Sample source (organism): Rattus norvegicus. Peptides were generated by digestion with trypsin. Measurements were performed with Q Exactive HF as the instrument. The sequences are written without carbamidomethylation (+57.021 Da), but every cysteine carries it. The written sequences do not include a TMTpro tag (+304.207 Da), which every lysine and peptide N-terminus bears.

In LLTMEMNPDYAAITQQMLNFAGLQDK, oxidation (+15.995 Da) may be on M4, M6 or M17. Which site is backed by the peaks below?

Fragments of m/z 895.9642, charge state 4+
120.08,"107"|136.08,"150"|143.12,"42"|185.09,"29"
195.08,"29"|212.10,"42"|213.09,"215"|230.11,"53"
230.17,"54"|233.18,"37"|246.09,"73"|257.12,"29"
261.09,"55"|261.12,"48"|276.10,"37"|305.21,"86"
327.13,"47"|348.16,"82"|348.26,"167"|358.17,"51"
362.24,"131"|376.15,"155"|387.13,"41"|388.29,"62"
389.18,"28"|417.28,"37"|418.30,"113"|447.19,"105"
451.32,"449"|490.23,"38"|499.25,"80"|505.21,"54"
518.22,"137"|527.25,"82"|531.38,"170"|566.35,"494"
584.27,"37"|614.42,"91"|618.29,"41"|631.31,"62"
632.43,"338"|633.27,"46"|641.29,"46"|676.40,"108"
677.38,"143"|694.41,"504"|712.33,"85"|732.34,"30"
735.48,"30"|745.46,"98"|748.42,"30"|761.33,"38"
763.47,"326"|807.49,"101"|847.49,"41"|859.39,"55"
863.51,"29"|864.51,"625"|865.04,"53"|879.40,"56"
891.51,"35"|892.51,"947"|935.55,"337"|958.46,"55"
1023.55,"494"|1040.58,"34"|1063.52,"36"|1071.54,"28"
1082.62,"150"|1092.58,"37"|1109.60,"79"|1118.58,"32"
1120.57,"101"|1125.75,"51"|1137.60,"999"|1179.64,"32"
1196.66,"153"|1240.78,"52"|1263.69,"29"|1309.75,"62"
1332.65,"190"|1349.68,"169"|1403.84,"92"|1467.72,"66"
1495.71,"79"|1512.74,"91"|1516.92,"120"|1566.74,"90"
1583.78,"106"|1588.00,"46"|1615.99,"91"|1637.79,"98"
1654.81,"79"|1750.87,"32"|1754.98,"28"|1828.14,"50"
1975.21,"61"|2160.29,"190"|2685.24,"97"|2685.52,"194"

M17 accounts for b6 at 1023.55, b7 at 1137.60 and b9 at 1349.68, which M6 cannot do. Supporting ion data: b5 at 892.51, b6 at 1023.55 and b7 at 1137.60. Fit: M17, not M4. It sits on M17: LLTMEMNPDYAAITQQM[+15.9949]LNFAGLQDK.

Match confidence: 99%
Labelled peaks: [(120.08, "imm(F)"), (136.08, "imm(Y)"), (185.09, "internal-PD-CO"), (212.10, "internal-NP"), (213.09, "internal-PD"), (230.11, "internal-TQ"), (246.09, "internal-MN"), (257.12, "internal-QQ"), (261.09, "internal-ME"), (276.10, "internal-QM[+15.9949]"), (305.21, "tag ion"), (327.13, "internal-NPD"), (358.17, "internal-TQQ"), (376.15, "internal-PDY"), (418.30, "b1"), (447.19, "internal-PDYA"), (451.32, "y1"), (505.21, "internal-TQQM[+15.9949]"), (518.22, "internal-PDYAA"), (531.38, "b2"), (566.35, "y2"), (614.42, "b3-H2O"), (631.31, "internal-PDYAAI"), (632.43, "b3"), (676.40, "y3-H2O"), (677.38, "y3-NH3"), (694.41, "y3"), (735.48, "a4"), (745.46, "b4-H2O"), (763.47, "b4"), (807.49, "y4"), (847.49, "y5-NH3"), (864.51, "y5"), (892.51, "b5"), (935.55, "y6"), (1023.55, "b6"), (1082.62, "y7"), (1109.60, "a7"), (1120.57, "b7-NH3"), (1137.60, "b7"), (1179.64, "y8-NH3"), (1196.66, "y8"), (1309.75, "y9"), (1332.65, "b9-NH3"), (1349.68, "b9"), (1495.71, "b10-NH3"), (1512.74, "b10"), (1566.74, "b11-NH3"), (1583.78, "b11"), (1637.79, "b12-NH3"), (1654.81, "b12"), (1750.87, "b13-NH3")]